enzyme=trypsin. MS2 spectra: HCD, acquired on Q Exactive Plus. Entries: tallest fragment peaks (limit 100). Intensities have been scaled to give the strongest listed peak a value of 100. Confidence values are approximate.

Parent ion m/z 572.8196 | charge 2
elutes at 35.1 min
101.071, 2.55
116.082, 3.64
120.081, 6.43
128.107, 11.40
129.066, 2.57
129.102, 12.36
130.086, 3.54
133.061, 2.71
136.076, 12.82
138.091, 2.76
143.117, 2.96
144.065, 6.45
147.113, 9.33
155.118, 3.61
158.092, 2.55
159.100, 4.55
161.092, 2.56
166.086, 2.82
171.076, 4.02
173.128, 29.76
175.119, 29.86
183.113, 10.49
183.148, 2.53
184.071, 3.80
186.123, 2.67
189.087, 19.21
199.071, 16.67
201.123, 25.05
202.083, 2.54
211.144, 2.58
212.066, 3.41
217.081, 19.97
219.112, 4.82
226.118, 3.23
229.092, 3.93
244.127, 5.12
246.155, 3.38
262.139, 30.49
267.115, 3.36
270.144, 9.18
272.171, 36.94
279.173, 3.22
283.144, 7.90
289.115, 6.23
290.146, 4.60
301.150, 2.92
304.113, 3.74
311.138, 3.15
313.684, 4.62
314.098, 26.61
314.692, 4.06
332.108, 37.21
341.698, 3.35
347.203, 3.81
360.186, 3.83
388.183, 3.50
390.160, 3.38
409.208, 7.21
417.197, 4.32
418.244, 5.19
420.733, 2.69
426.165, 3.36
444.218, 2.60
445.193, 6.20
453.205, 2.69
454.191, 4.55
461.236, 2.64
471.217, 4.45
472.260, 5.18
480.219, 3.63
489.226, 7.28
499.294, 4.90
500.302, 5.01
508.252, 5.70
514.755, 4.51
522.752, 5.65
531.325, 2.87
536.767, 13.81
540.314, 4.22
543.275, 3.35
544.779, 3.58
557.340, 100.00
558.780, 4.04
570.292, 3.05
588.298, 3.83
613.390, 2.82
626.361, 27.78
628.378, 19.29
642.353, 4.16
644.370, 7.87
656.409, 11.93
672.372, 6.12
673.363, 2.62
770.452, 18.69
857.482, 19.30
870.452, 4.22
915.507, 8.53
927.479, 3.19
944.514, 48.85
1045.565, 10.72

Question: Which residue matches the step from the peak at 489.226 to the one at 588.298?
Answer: The residue mass of valine (V) is 99.068, which matches the gap of 99.072.

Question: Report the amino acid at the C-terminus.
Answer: Arginine, symbol R.

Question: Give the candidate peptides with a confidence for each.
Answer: VTSSNVPITAR
How sure: very strong, 99%

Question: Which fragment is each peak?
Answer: 158.09 (y1-17) | 173.13 (a2) | 175.12 (y1) | 183.11 (b2-18) | 201.12 (b2) | 246.16 (y2) | 270.14 (b3-18) | 279.17 (y5(2+)) | 289.12 (int. SSN) | 301.15 (int. SNV) | 347.20 (y3) | 388.18 (int. SSNV) | 390.16 (int. TSSN) | 420.73 (y8-17(2+)) | 461.24 (a5) | 471.22 (b5-18) | 489.23 (b5) | 540.31 (y5-17) | 557.34 (y5) | 570.29 (b6-18) | 588.30 (b6) | 656.41 (y6) | 770.45 (y7) | 857.48 (y8) | 927.48 (y9-17) | 944.51 (y9) | 1045.57 (y10)